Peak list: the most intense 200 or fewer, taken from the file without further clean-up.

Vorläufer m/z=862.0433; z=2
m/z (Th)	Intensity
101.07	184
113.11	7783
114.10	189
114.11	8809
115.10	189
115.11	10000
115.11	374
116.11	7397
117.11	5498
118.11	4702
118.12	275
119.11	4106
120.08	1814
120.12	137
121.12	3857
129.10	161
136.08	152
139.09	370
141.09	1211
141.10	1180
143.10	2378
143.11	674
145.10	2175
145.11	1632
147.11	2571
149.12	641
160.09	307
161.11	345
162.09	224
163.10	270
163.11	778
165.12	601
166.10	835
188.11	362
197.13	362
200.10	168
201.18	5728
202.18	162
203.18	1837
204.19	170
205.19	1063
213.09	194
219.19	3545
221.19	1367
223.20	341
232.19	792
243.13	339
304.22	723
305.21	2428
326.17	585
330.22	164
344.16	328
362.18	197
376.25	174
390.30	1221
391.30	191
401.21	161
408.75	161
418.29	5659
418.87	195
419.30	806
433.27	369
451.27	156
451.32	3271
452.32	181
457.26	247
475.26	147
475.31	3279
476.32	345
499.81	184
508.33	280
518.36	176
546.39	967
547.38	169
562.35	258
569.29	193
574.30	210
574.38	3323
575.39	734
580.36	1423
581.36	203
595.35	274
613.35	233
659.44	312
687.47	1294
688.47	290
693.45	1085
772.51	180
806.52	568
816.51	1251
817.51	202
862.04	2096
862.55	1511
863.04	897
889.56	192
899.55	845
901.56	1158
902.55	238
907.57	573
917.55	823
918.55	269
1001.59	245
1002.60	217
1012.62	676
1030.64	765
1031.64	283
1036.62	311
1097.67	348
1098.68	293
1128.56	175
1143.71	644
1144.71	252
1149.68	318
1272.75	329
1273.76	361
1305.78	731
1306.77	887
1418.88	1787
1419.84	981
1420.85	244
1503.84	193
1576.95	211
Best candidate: [iTRAQ8plex]-IGVIETLLEK[iTRAQ8plex] (confident, 99%)
Formula: C65[13C]14H139N17[15N]2O22
Calculated mass: 1722.0752 Da
Bonds covered: 9 of 9
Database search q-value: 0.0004
Source protein: Phosphoglycerate kinase (pgk, B0JT86)
Position in protein: 208-217
Observed mass: 1722.072 Da
Residues the ladder does not order: none
Labelled peaks:
- reporter, 113.11
- reporter, 114.10
- reporter, 114.11
- reporter, 115.11
- reporter, 115.11
- reporter, 116.11
- reporter, 117.11
- reporter, 118.11
- reporter, 118.12
- reporter, 119.11
- reporter, 120.12
- reporter, 121.12
- cleaved tag, 305.21
- a1, 390.30
- a1 isotope, 391.30
- b1, 418.29
- b1 isotope, 419.30
- y1, 451.32
- y1 isotope, 452.32
- b2, 475.31
- b2 isotope, 476.32
- a3, 546.39
- a3 isotope, 547.38
- y2-H2O, 562.35
- b3, 574.38
- b3 isotope, 575.39
- y2, 580.36
- y2 isotope, 581.36
- b4, 687.47
- b4 isotope, 688.47
- y3, 693.45
- y4, 806.52
- b5, 816.51
- precursor 2+, 862.04
- y5-H2O, 889.56
- b6-H2O, 899.55
- y5, 907.57
- b6, 917.55
- b6 isotope, 918.55
- b7-H2O, 1012.62
- b7, 1030.64
- b7 isotope, 1031.64
- y6, 1036.62
- b8, 1143.71
- b8 isotope, 1144.71
- y7, 1149.68
- b9, 1272.75
- b9 isotope, 1273.76
- y9, 1305.78

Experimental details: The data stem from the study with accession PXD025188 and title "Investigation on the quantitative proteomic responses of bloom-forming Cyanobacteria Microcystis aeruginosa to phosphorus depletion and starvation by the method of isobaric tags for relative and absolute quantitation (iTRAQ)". Organism of origin: Microcystis aeruginosa. Sample conditions: strain: FACHB-905; material: cells; medium: BG-11 with varied phosphorus; time: 7 days; mixed conditions: phosphorus 5.4 mg/L (2 replicates), 0.054 mg/L (3 replicates), 0 mg/L (3 replicates); fraction: SCX fraction 5. The digest was prepared with trypsin. MS2 spectra: HCD, acquired on Q Exactive HF.